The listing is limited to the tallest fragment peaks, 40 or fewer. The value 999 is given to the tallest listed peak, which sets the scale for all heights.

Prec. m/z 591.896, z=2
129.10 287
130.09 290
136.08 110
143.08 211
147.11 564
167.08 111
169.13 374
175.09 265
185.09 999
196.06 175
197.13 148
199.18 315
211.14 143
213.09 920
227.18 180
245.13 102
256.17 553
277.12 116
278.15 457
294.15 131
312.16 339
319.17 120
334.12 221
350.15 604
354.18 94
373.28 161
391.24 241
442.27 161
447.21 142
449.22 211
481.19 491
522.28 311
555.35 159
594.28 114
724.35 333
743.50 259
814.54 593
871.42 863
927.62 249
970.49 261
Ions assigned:
ion	m/z
y1+ +K	147.11
y3+ +LL	373.28
y7+	743.50
y8+ +A	814.54
y9+ +L	927.62
b2+ +AA	143.08
b3+ +L	256.17
y1-H2O+	129.10
y1-NH3+	130.09
Best match: AALLASGLILLK (confidence 99%)
Formula: C56H103N13O14 | Theoretical neutral mass: 1181.7747 Da | Explained intensity: 26% | Backbone bonds with an ion: 6 of 11 | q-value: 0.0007 | Source protein: Osiris 9 (101740726, A0A8R1WJD0) | Position in protein: 173-184 | Protein's organism: Bombyx mori | Precursor neutral mass: 1181.777 Da | Order not fixed by the main ion series: S6-I9
Apparently also in the isolation window: DPVFWM(ox)IMK, 2+, precursor 591.79. Ions: b2+ 213.09, y2+ 278.15, b3+ 312.16, y3+ 391.24, y5+ 724.35, y6+ 871.42, y7+ 970.49

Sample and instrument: Material from Bombyx mori was analysed. The sample: material: whole animal; time: pupa, day 3 post-pupation; stage: pupa. Digestion of the proteins employed trypsin. Spectra from Orbitrap Exploris 480, fragmentation method HCD.